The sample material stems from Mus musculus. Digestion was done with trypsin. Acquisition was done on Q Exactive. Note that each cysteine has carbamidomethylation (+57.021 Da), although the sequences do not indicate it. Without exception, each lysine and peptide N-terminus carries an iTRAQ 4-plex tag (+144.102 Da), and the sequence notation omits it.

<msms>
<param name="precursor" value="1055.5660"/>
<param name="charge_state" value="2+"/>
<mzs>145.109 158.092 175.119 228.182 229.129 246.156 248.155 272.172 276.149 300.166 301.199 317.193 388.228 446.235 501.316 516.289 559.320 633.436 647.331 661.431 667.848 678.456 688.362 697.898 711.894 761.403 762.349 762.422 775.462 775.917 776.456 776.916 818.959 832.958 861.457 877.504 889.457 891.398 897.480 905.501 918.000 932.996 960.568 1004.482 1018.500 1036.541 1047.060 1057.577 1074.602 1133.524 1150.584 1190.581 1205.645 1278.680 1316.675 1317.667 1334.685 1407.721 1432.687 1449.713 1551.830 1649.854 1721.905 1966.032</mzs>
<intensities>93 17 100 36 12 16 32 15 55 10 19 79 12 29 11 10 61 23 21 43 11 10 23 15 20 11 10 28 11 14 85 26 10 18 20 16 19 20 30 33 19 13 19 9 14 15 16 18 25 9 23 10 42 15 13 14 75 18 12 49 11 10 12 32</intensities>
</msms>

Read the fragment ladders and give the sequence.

Precursor: m/z 1055.5660; charge: 2+; neutral mass: 2109.117 Da.

The y series goes from the C-terminus, and its starting value is water plus a proton (19.018):
y1 175.119: +156.101 = R
y2 246.156: +71.037 = A
y3 317.193: +71.037 = A
y4 446.235: +129.042 = E
y5 559.320: +113.085 = L/I
y6 688.362: +129.042 = E
y7 960.568: +272.206 = K(+144.10)
y8 1074.602: +114.034 = N
y9 1205.645: +131.043 = M
y10 1334.685: +129.040 = E
y11 1449.713: +115.028 = D
y12 1721.905: +272.192 = K(+144.10)
Delta mass, final y ion to intact peptide (MH+): 388.22 = a gap consistent with F + P, or L/I + M, after taking off the terminal +144.10

Start at 1.007 (a proton) and follow the b series from the N-terminus:
b1 276.149: +275.142 = M with the terminal +144.10
b3 661.431: +385.282 = a gap consistent with K(+144.10) + L/I
b4 776.456: +115.025 = D
b5 905.501: +129.045 = E
b6 1036.541: +131.040 = M
b7 1150.584: +114.043 = N
b9 1551.830: +401.246 = a gap consistent with E + K(+144.10)

From b 276.149, y 1721.905 and the neutral mass: 113.08 = L/I

Record: peptide MLKDEMNKEIEAAR, matched; mass 2109.129 Da, calculated. The mass differences alone cannot distinguish L from I.

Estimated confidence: 0.99
Ions assigned: 145.109 -> tag ion, 158.092 -> y1-NH3, 175.119 -> y1, 229.129 -> y2-NH3, 246.156 -> y2, 248.155 -> a1, 276.149 -> b1, 300.166 -> y3-NH3, 317.193 -> y3, 388.228 -> int. KD, 446.235 -> y4, 501.316 -> int. LKD, 516.289 -> int. NKE, 559.320 -> y5, 633.436 -> a3, 647.331 -> int. EMNK, 661.431 -> b3, 667.848 -> y10++, 688.362 -> y6, 711.894 -> b8++, 776.456 -> b4, 832.958 -> b10++, 861.457 -> y12++, 877.504 -> a5, 897.480 -> b11++, 905.501 -> b5, 918.000 -> y13++, 932.996 -> b12++, 960.568 -> y7, 1036.541 -> b6, 1047.060 -> precursor-NH3++, 1057.577 -> y8-NH3, 1074.602 -> y8, 1150.584 -> b7, 1205.645 -> y9, 1316.675 -> y10-H2O, 1317.667 -> y10-NH3, 1334.685 -> y10, 1432.687 -> y11-NH3, 1449.713 -> y11, 1551.830 -> b9, 1721.905 -> y12